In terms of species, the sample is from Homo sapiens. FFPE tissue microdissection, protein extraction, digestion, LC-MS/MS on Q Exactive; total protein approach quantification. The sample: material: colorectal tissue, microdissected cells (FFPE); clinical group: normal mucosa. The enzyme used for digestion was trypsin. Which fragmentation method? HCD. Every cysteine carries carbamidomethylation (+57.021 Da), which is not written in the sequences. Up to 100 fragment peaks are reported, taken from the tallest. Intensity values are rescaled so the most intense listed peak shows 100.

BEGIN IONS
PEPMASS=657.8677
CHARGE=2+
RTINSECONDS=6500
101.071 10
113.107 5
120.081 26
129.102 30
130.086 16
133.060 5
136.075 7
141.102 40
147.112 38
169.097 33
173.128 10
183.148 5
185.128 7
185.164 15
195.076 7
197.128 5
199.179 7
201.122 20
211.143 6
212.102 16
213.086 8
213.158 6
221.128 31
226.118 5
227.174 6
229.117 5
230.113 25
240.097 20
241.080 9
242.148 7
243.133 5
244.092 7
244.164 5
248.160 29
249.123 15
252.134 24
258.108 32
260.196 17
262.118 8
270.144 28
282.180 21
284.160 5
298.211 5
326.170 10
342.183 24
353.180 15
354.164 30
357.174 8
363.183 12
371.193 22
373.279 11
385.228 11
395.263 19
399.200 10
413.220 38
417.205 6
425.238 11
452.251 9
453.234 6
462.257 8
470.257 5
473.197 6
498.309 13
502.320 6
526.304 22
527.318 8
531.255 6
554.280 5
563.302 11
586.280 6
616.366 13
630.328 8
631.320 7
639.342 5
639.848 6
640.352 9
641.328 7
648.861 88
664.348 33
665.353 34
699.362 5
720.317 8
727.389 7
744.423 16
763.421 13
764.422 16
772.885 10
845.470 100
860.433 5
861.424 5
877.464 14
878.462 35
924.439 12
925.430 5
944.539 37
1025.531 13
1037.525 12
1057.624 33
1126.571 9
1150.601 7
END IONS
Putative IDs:
#1 QELVTQNELLK, 99%
PTMs: none | Formula: C57H99N15O20 | Mass error: +1.3 ppm | From protein: TNFAIP3-interacting protein 1 (TNIP1, Q15025) | Order not shown by the fragments: Q1-E2
Peaks accounted for:
mz,ion
101.071,a1
129.102,y1-H2O
130.086,y1-NH3
147.112,y1
230.113,a2
240.097,b2-H2O
241.080,b2-NH3
258.108,b2
260.196,y2
353.180,b3-H2O
354.164,b3-NH3
357.174,int. NEL
371.193,b3
373.279,y3
452.251,b4-H2O
453.234,b4-NH3
470.257,b4
473.197,int. TQNE
502.320,y4
554.280,b5-NH3
616.366,y5
648.861,precursor-H2O^2
699.362,b6
727.389,y6-NH3
744.423,y6
845.470,y7
924.439,b8-H2O
925.430,b8-NH3
944.539,y8
1037.525,b9-H2O
1057.624,y9
1150.601,b10-H2O